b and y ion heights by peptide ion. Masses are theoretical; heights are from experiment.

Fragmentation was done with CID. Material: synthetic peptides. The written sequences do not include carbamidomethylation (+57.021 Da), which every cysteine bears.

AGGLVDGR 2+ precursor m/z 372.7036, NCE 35
129.066	4	b(2)
175.119	1	y(1)
186.087	5	b(3)
223.622	1	y(4)^2
232.140	11	y(2)
280.164	2	y(5)^2
299.171	46	b(4)
308.674	9	y(6)^2
337.185	3	y(7)^2
347.167	41	y(3)
398.240	25	b(5)
446.236	100	y(4)
513.267	4	b(6)
559.320	5	y(5)
570.288	1	b(7)
616.341	16	y(6)
673.363	4	y(7)

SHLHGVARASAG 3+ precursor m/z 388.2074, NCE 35
113.053	1	b(2)^2
147.076	5	y(2)
169.595	1	b(3)^2
225.098	39	b(2)
231.127	1	y(5)^2
234.108	3	y(3)
238.124	30	b(4)^2
266.635	25	b(5)^2
266.646	25	y(6)^2
305.146	1	y(4)
316.169	39	b(6)^2
316.180	39	y(7)^2
338.182	9	b(3)
344.690	10	y(8)^2
351.688	6	b(7)^2
413.220	11	y(9)^2
429.738	6	b(8)^2
461.247	14	y(5)
465.257	7	b(9)^2
469.762	63	y(10)^2
475.241	19	b(4)
508.773	24	b(10)^2
532.263	100	b(5)
532.284	100	y(6)
538.291	10	y(11)^2
544.291	43	b(11)^2
631.331	12	b(6)
631.352	12	y(7)
688.374	28	y(8)
702.368	1	b(7)
825.433	1	y(9)
938.517	1	y(10)
1016.538	1	b(10)

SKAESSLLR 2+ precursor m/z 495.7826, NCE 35
175.119	2	y(1)
208.611	1	b(4)^2
216.134	20	b(2)
252.127	2	b(5)^2
287.171	5	b(3)
288.179	3	y(5)^2
288.203	3	y(2)
295.643	1	b(6)^2
352.185	1	b(7)^2
388.219	1	y(7)^2
401.287	3	y(3)
416.214	6	b(4)
452.267	9	y(8)^2
488.319	8	y(4)
503.246	1	b(5)
575.351	26	y(5)
590.278	1	b(6)
703.362	1	b(7)
704.394	32	y(6)
775.431	100	y(7)
816.446	3	b(8)
903.526	1	y(8)

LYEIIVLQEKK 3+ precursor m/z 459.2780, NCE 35
138.108	1	y(2)^2
147.113	2	y(1)
266.658	1	y(4)^2
275.208	4	y(2)
277.155	10	b(2)
323.200	1	y(5)^2
372.734	4	y(6)^2
404.250	2	y(3)
406.197	4	b(3)
429.276	4	y(7)^2
485.818	9	y(8)^2
519.281	3	b(4)
532.309	4	y(4)
550.340	100	y(9)^2
615.361	2	b(10)^2
631.871	54	y(10)^2
632.365	54	b(5)
645.393	3	y(5)
731.434	2	b(6)
744.461	2	y(6)
844.518	1	b(7)
857.545	1	y(7)
970.630	1	y(8)
972.576	1	b(8)
1099.672	1	y(9)
1101.619	1	b(9)

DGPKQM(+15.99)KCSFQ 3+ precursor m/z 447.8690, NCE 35
147.076	15	y(1)
173.056	3	b(2)
263.635	1	b(5)^2
270.108	1	b(3)
294.145	3	y(2)
337.152	2	b(6)^2
381.177	1	y(3)
398.203	2	b(4)
401.200	3	b(7)^2
408.673	1	y(6)^2
472.702	1	y(7)^2
481.215	2	b(8)^2
524.731	13	b(9)^2
526.262	3	b(5)
536.749	1	y(8)^2
541.208	7	y(4)
585.276	20	y(9)^2
598.265	100	b(10)^2
613.786	2	y(10)^2
669.302	2	y(5)
673.297	2	b(6)
801.392	1	b(7)
816.338	1	y(6)
944.396	1	y(7)
961.423	1	b(8)

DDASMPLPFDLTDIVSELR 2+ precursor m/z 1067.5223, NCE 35
302.098	1	b(3)
417.246	1	y(3)
504.278	13	y(4)
520.171	8	b(5)
523.298	1	y(9)^2
603.346	13	y(5)
654.346	7	y(11)^2
702.872	16	y(12)^2
716.430	9	y(6)
730.308	16	b(7)
759.414	1	y(13)^2
807.940	98	y(14)^2
827.360	6	b(8)
831.457	12	y(7)
873.461	36	y(15)^2
916.977	5	y(16)^2
932.505	56	y(8)
952.495	9	y(17)^2
974.429	9	b(9)
1045.589	35	y(9)
1089.456	3	b(10)
1160.616	16	y(10)
1202.540	4	b(11)
1303.588	4	b(12)
1307.684	2	y(11)
1404.737	100	y(12)
1418.614	3	b(13)
1517.821	3	y(13)
1531.698	4	b(14)
1614.874	95	y(14)
1630.767	8	b(15)
1717.799	1	b(16)
1846.842	4	b(17)
1903.983	1	y(17)
1959.926	3	b(18)

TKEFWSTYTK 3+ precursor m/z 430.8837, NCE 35
147.113	3	y(1)
180.100	1	b(3)^2
206.116	1	y(3)^2
230.150	5	b(2)
248.160	4	y(2)
253.634	1	b(4)^2
256.639	8	y(4)^2
300.155	24	y(5)^2
346.674	100	b(5)^2
359.193	1	b(3)
390.190	25	b(6)^2
393.195	10	y(6)^2
411.224	17	y(3)
440.714	4	b(7)^2
466.729	1	y(7)^2
506.261	9	b(4)
512.271	31	y(4)
522.245	3	b(8)^2
531.251	8	y(8)^2
572.769	73	b(9)^2
595.298	5	y(9)^2
599.304	65	y(5)
692.340	11	b(5)
779.372	2	b(6)
785.383	1	y(6)
880.420	1	b(7)
932.451	1	y(7)
1043.483	1	b(8)

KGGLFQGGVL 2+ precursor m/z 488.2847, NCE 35
186.124	1	b(2)
231.170	12	y(2)
243.145	2	b(3)
252.152	1	b(5)^2
288.192	2	y(3)
316.182	1	b(6)^2
345.213	17	y(4)
356.229	17	b(4)
373.203	5	b(8)^2
422.737	39	b(9)^2
473.272	14	y(5)
503.298	20	b(5)
620.340	11	y(6)
631.356	28	b(6)
688.378	7	b(7)
733.424	1	y(7)
745.399	35	b(8)
790.446	1	y(8)
844.468	100	b(9)
847.467	3	y(9)

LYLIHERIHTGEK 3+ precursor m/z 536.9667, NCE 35
147.113	1	y(1)
167.092	1	y(3)^2
276.155	2	y(2)
277.155	17	b(2)
286.145	1	y(5)^2
333.177	2	y(3)
342.687	2	y(6)^2
385.216	2	b(6)^2
390.239	7	b(3)
420.738	4	y(7)^2
434.225	3	y(4)
463.266	5	b(7)^2
485.259	7	y(8)^2
503.323	7	b(4)
519.808	41	b(8)^2
553.789	11	y(9)^2
571.283	3	y(5)
588.338	3	b(9)^2
610.331	26	y(10)^2
640.382	2	b(5)
666.873	100	y(11)^2
667.372	100	b(11)^2
684.367	4	y(6)
731.894	9	b(12)^2
748.404	27	y(12)^2
769.424	2	b(6)
840.469	2	y(7)
925.525	1	b(7)
969.511	1	y(8)
1038.609	1	b(8)
1106.570	1	y(9)
1175.668	1	b(9)
1332.738	1	y(11)

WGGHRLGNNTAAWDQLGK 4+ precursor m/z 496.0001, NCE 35
147.113	1	y(1)
159.113	6	y(3)^2
204.134	8	y(2)
223.142	2	y(4)^2
244.108	2	b(2)
255.470	1	b(7)^3
280.656	4	y(5)^2
293.484	1	b(8)^3
301.130	1	b(3)
317.218	7	y(3)
331.499	1	b(9)^3
354.190	1	b(6)^2
365.181	79	b(10)^3
373.695	100	y(6)^2
382.701	6	b(7)^2
388.860	61	b(11)^3
409.214	76	y(7)^2
412.539	64	b(12)^3
438.188	13	b(4)
444.732	19	y(8)^2
445.277	19	y(4)
474.566	84	b(13)^3
496.744	1	b(9)^2
515.271	2	y(14)^3
547.268	41	b(10)^2
552.278	1	y(10)^2
555.594	12	b(15)^3
560.304	48	y(5)
579.964	45	y(16)^3
582.786	95	b(11)^2
593.289	32	b(16)^3
609.299	13	y(11)^2
612.296	11	b(17)^3
618.305	76	b(12)^2
637.810	2	y(12)^2
694.352	2	y(13)^2
707.374	1	b(6)
711.345	11	b(13)^2
746.383	58	y(6)
764.395	1	b(7)
768.858	3	b(14)^2
772.402	2	y(14)^2
817.420	71	y(7)
832.887	11	b(15)^2
869.443	1	y(16)^2
878.438	1	b(8)
888.457	10	y(8)
889.430	4	b(16)^2
1235.603	1	b(12)

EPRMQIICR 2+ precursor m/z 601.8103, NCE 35
175.119	1	y(1)
227.103	1	b(2)
281.163	1	y(4)^2
321.655	1	b(5)^2
335.150	1	y(2)
345.192	1	y(5)^2
383.204	1	b(3)
448.234	1	y(3)
488.763	1	y(7)^2
514.244	1	b(4)
537.289	100	y(8)^2
561.318	1	y(4)
642.303	1	b(5)
689.376	1	y(5)
755.387	1	b(6)
820.417	1	y(6)
868.471	1	b(7)
976.518	1	y(7)
1028.502	1	b(8)
1073.571	1	y(8)

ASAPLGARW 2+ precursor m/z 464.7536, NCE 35
159.076	1	b(2)
205.097	4	y(1)
230.114	3	b(3)
245.132	1	y(4)^2
301.674	1	y(5)^2
327.166	1	b(4)
350.200	100	y(6)^2
361.198	5	y(2)
362.709	2	b(8)^2
385.719	56	y(7)^2
429.235	3	y(8)^2
432.235	4	y(3)
440.250	8	b(5)
489.257	16	y(4)
497.272	2	b(6)
568.309	2	b(7)
602.341	4	y(5)
699.394	48	y(6)
724.410	9	b(8)
770.431	6	y(7)
857.463	1	y(8)

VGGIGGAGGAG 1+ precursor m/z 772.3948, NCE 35
261.119	1	y(4)
327.203	1	b(4)
332.156	1	y(5)
384.224	1	b(5)
389.178	12	y(6)
441.246	4	b(6)
446.199	45	y(7)
512.283	25	b(7)
559.283	11	y(8)
569.304	10	b(8)
616.305	40	y(9)
626.326	14	b(9)
673.326	9	y(10)
697.363	100	b(10)